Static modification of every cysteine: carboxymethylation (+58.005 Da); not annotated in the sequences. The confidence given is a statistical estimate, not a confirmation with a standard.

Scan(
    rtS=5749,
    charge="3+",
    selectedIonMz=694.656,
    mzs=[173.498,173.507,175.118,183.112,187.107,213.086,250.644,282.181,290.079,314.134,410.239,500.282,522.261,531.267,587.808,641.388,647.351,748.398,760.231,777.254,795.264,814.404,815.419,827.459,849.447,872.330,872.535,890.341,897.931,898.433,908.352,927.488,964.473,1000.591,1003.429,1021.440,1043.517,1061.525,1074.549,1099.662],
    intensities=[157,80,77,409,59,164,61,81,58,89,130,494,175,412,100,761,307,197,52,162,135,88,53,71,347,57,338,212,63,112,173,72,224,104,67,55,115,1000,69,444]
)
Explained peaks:
175.118	y1
187.107	int(SV)
213.086	int(PD)
250.644	y4²⁺
290.079	int(CQ)
314.134	int(PDT)
500.282	y4
522.261	y9-H2O²⁺
531.267	y9²⁺
587.808	y10²⁺
647.351	y5
748.398	y6
777.254	b7-H2O
795.264	b7
849.447	y7
890.341	b8-H2O
908.352	b8
964.473	y8
1003.429	b9-H2O
1021.440	b9
1043.517	y9-H2O
1061.525	y9
Rank 1: GTCQCSVILPDTTFPVER
ID confidence: 99%
Close rivals: none
PTMs: only the fixed ones
Molecular formula: C88H140N22O32S2
Share of listed intensity explained: 60%
Bond coverage: 9 of 17
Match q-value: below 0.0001

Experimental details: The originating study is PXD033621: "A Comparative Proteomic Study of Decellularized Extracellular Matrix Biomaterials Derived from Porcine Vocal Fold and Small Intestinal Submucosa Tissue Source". The sample comes from Sus scrofa. Conditions of this sample: material: vocal fold; treatment: decellularized. Proteolysis: trypsin. For these measurements the instrument was Orbitrap Fusion.